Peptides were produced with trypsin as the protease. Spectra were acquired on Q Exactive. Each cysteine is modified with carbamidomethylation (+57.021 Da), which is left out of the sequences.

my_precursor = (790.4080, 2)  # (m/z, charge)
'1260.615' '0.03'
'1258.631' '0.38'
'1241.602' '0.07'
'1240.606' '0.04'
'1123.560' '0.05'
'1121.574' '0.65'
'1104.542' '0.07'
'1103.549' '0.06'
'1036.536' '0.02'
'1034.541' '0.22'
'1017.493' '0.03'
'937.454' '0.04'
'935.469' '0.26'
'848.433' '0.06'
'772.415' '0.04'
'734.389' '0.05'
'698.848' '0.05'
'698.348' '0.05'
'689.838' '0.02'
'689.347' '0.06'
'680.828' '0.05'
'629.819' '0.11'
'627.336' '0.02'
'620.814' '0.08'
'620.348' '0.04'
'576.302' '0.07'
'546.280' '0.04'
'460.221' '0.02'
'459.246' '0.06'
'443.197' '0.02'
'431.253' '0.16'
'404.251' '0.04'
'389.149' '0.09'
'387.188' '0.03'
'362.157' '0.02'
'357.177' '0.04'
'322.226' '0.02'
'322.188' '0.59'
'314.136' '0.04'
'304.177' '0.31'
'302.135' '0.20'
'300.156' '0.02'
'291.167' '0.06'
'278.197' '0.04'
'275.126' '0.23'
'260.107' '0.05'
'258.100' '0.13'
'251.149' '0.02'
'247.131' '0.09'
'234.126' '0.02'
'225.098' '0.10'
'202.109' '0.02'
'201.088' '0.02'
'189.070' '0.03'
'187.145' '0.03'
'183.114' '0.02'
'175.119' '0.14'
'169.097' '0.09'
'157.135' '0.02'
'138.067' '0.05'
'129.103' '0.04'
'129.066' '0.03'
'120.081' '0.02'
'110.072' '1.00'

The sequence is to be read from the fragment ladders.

For the precursor at m/z 790.4080 in charge state 2+, the neutral mass is 1578.801 Da.

Reading from the C-terminal end, the y series starts at water plus a proton (19.018):
y1 175.119: +156.101 = R
y(n) 620.348: +445.229 = a gap (residues unknown)
y(n) 734.389: +114.041 = N
y(n) 848.433: +114.044 = N
y(n) 935.469: +87.036 = S
y(n) 1034.541: +99.072 = V
y(n) 1121.574: +87.033 = S
MH+ minus the last y ion: 458.23 = a gap (residues unknown)

From a start of one proton (1.007), the b ions read from the N-terminal end:
b(n) 322.188: +321.181 = a gap (residues unknown)
b(n) 459.246: +137.058 = H
b(n) 546.280: +87.034 = S
b(n) 1017.493: +471.213 = a gap (residues unknown)
b(n) 1258.631: +241.138 = a gap consistent with L/I + Q
From the final b ion to the full peptide (MH+, water subtracted): 303.17 = a gap consistent with F + R

Across the two ladders, b 1017.493 to the complement of y 620.348: 57.02 = G
Across the two ladders, b 1258.631 to the complement of y 175.119: 147.07 = F

Combined: [gap 321.181]HSVSNNG[gap 241.138]FR. These steps give only the mass of each gap.

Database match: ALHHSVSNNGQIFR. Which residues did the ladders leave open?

321.181: ALH, 321.180 by calculation
241.138: QI, 241.143 by calculation
Whole peptide: calculated 1578.802 Da, measured 1578.801.

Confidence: high
Fragment annotation:
- Imm-H, 110.072
- Imm-F, 120.081
- a2, 157.135
- y1, 175.119
- int(HS), 225.098
- int(HH-CO), 247.131
- int(LH), 251.149
- int(HH), 275.126
- b3-H2O, 304.177
- b3, 322.188
- int(HHS), 362.157
- a4, 431.253
- b4, 459.246
- b5, 546.280
- y5, 620.348
- b12-H2O^2+, 620.814
- b6-H2O, 627.336
- b12^2+, 629.819
- y12-H2O^2+, 689.347
- y12-NH3^2+, 689.838
- y12^2+, 698.348
- y12^2+ iso1, 698.848
- y6, 734.389
- y7, 848.433
- y8, 935.469
- b10, 1017.493
- y9, 1034.541
- y10-H2O, 1103.549
- y10-NH3, 1104.542
- y10, 1121.574
- b12-H2O, 1240.606
- b12-NH3, 1241.602
- b12, 1258.631